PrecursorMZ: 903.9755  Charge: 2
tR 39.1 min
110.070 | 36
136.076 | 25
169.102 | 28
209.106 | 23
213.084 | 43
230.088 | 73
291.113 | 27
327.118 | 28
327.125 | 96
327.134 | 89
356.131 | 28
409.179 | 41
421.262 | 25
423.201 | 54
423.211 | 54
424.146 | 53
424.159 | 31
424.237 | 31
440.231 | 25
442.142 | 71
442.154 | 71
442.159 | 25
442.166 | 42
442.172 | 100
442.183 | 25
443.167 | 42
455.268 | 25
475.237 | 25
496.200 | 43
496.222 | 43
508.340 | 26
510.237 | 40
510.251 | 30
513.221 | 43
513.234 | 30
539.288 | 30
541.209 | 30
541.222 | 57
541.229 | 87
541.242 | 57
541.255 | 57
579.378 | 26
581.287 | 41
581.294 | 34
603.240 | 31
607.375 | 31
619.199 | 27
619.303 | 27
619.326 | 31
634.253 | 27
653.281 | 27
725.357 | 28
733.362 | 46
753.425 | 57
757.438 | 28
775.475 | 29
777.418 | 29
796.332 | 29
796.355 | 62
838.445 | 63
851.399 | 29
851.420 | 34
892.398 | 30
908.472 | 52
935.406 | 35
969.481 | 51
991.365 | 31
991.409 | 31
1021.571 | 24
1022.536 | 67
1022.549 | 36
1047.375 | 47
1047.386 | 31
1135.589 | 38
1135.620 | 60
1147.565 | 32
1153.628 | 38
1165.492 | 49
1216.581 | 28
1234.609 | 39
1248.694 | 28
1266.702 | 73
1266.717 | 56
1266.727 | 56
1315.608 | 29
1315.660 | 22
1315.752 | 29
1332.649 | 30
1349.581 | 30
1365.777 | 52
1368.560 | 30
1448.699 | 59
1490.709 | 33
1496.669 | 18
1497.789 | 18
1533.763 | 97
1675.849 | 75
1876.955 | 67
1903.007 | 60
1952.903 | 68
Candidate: DPNDVILATHASVDNLL (prob. 0.98)
Modifications: none; Monoisotopic mass: 1805.9159 Da; Bond coverage: 10 of 16; Order not shown by the fragments: D1-P2, L7-A8, T9-A11, V13-D14, N15-L16
Identified fragments: 110.070 immonium H | 213.084 b2 | 327.134 b3 | 424.146 b4-H2O | 442.159 b4 | 513.234 a5 | 539.288 int(PNDVI) | 541.222 b5 | 838.445 b8 | 851.420 y8-NH3 | 969.481 y9 | 1022.536 y10-H2O | 1135.620 y11-H2O | 1147.565 b11 | 1153.628 y11 | 1216.581 b12-H2O | 1234.609 b12 | 1248.694 y12-H2O | 1266.702 y12 | 1315.660 b13-H2O | 1365.777 y13 | 1448.699 b14 | 1675.849 b16

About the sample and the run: Organism of origin: Homo sapiens. Recorded for this sample: run type: fraction series; strain: IHW09063; material: HLA-homozygous B lymphoblastoid cells; medium: RPMI with 15% fetal bovine serum and sodium pyruvate; extract: HLA-DQ-bound peptides (SPVL3 antibody affinity eluate); fraction: RP-HPLC fraction 24. There was no protease digestion in this experiment. The instrument in this experiment was TripleTOF 5600.